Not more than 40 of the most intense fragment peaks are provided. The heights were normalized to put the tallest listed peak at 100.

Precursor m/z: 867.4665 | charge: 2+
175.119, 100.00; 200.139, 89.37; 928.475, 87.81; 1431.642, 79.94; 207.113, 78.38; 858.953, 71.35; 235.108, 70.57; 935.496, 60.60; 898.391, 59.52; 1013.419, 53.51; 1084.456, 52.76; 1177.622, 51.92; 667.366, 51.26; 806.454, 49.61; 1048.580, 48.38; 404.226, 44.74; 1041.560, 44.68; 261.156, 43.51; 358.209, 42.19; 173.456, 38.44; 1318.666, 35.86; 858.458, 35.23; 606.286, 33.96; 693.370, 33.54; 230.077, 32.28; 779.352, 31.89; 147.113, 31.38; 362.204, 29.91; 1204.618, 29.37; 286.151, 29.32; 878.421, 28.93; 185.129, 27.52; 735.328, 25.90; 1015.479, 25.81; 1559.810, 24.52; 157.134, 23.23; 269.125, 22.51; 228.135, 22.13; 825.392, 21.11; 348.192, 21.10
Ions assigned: y1 = 175.119 | int(NL-28) = 200.139 | b8 = 928.475 | precursor-17^2 = 858.953 | y7 = 935.496 | y9 = 1177.622 | y10^2 = 667.366 | y6 = 806.454 | y8 = 1048.580 | b9 = 1041.560 | b11 = 1318.666 | precursor-18^2 = 858.458 | y5 = 693.370 | b10 = 1204.618 | y2-17 = 286.151 | b2 = 185.129 | b13 = 1559.810 | a2 = 157.134 | int(NL) = 228.135
Ranking:
- LASEREIEIYNLQR (confidence 0.99)
Modified residues: none
Monoisotopic mass: 1732.9108 Da
Intensity explained: 51%
Backbone bonds with an ion: 10 of 13
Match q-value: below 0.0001
Taxon: Fusobacterium nucleatum
Measured neutral mass: 1732.918 Da

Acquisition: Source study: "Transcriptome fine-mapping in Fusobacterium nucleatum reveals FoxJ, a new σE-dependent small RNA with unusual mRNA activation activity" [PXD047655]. The sample comes from Fusobacterium nucleatum subsp. nucleatum ATCC 23726. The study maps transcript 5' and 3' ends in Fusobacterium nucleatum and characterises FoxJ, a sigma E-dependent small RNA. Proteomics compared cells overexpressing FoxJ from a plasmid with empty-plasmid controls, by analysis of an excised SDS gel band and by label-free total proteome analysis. Conditions of this sample: strain: ATCC 23726; material: cells; genome: NZ_CP028109.1. The protein sample was treated with trypsin for digestion. For these measurements the instrument was Orbitrap Fusion and fragmentation was done by HCD.